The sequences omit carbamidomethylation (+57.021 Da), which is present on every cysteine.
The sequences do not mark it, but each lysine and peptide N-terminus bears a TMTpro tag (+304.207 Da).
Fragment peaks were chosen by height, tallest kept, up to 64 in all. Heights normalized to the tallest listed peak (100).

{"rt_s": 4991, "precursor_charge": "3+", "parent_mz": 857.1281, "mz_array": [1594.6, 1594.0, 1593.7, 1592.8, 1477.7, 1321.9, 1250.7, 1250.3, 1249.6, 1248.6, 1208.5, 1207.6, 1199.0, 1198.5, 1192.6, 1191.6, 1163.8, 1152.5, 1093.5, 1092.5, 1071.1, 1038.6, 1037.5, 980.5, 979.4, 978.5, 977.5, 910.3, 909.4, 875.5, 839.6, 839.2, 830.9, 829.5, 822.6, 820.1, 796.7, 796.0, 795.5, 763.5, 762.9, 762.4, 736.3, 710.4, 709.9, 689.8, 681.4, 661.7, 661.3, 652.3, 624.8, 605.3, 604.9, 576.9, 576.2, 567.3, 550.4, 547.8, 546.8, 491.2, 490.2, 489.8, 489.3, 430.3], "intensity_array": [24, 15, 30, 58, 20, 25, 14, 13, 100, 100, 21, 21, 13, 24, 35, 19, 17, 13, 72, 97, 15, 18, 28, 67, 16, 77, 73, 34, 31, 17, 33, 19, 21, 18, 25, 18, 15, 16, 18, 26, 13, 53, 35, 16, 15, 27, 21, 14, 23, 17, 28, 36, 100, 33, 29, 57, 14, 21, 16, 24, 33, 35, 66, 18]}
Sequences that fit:
1. LSGEAFAGGGGLGVDPDVVHAIAR (prob. 0.99)
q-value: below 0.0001 | From protein: Uridylate kinase (pyrH, A0A291QGT2) | Taxon: Streptomyces formicae | Measured neutral mass: 2568.362 Da
Labelled peaks: [(430.3, "y4"), (489.3, "y9^2"), (546.8, "y10^2"), (547.8, "b9^2"), (550.4, "y5-NH3"), (567.3, "y5"), (624.8, "y12^2"), (652.3, "b12-H2O^2"), (661.3, "b12^2"), (681.4, "y13^2"), (689.8, "b13^2"), (710.4, "y14^2"), (762.4, "b5"), (795.5, "y17^2"), (830.9, "y18^2"), (909.4, "b6"), (977.5, "y9"), (980.5, "b7"), (1037.5, "b8"), (1038.6, "b8 isotope"), (1092.5, "y10"), (1093.5, "y10 isotope"), (1191.6, "y11"), (1198.5, "b23^2"), (1248.6, "y12"), (1477.7, "b14"), (1592.8, "b15"), (1593.7, "b15 isotope")]

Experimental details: Origin (species): Streptomyces formicae. Conditions of this sample: material: whole-cell biomass; medium: SFM agar; time: 5 days growth. The protease here was trypsin. Peptides were fragmented with CID and the spectra were recorded on Orbitrap Eclipse. Fragment m/z values are accurate only to about 0.5.